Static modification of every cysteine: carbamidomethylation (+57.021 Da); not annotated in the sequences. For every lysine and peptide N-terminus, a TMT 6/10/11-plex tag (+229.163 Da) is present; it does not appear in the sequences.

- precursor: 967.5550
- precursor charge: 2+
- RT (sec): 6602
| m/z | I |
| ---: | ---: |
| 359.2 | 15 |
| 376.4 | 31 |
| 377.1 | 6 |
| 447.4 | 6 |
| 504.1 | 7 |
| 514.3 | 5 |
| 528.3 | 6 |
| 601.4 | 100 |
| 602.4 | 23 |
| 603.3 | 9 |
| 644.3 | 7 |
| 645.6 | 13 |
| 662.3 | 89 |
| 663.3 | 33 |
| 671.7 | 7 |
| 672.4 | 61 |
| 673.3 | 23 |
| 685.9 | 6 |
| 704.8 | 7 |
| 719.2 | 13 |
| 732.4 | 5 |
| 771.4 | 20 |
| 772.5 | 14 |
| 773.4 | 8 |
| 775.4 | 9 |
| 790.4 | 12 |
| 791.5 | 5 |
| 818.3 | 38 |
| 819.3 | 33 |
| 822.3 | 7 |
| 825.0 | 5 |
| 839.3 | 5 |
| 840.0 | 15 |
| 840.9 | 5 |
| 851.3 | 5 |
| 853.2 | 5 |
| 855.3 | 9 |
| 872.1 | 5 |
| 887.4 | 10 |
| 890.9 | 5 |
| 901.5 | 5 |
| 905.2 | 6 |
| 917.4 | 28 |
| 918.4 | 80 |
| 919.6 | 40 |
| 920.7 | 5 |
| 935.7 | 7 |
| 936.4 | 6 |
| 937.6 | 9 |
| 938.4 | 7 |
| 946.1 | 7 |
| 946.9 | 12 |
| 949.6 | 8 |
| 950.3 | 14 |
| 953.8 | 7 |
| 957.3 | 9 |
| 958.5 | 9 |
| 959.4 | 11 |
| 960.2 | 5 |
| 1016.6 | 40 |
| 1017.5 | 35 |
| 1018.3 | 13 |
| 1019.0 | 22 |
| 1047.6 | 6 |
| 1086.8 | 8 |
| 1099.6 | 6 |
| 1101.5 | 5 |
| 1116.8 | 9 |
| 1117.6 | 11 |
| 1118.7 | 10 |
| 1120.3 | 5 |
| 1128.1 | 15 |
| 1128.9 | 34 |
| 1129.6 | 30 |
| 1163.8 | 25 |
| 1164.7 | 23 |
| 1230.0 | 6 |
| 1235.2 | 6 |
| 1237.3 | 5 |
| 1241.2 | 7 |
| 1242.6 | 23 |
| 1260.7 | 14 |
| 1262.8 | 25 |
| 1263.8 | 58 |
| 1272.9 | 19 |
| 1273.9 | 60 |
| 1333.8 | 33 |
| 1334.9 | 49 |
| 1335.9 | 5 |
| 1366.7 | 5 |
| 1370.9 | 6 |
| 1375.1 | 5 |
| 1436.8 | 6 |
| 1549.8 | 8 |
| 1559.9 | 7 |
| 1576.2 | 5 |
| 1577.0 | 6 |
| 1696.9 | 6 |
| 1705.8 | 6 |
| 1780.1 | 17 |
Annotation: 359.2: b1; 376.4: y1; 601.4: y3; 602.4: y3 isotope; 644.3: b4-H2O; 662.3: b4; 663.3: b4 isotope; 672.4: y4; 673.3: y4 isotope; 719.2: b5; 771.4: y5; 790.4: a6; 818.3: b6; 901.5: y6-NH3; 917.4: b7; 918.4: y6; 919.6: y6 isotope; 959.4: precursor-NH3++; 1016.6: b8; 1099.6: y8-NH3; 1116.8: y8; 1163.8: b9; 1164.7: b9 isotope; 1262.8: b10; 1272.9: y10; 1333.8: b11; 1370.9: y11-NH3
Proposed sequence: ESTDGVVVFVAPQK - 99%
Modified residues: only the fixed ones; Formula: C82[13C]8H146N18[15N]2O26; Calculated monoisotopic mass: 1933.0926 Da; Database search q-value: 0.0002; Protein's organism: Paratrimastix pyriformis

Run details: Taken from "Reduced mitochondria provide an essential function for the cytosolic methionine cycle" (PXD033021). organism=Paratrimastix pyriformis. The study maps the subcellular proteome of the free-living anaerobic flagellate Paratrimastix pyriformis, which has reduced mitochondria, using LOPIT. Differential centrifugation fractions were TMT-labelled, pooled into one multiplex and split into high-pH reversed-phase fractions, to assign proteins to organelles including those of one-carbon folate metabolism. Digestion was done with trypsin. Precursors were fragmented using CID; instrument: Orbitrap Fusion. Fragment masses are of low resolution, good to about 0.5 m/z.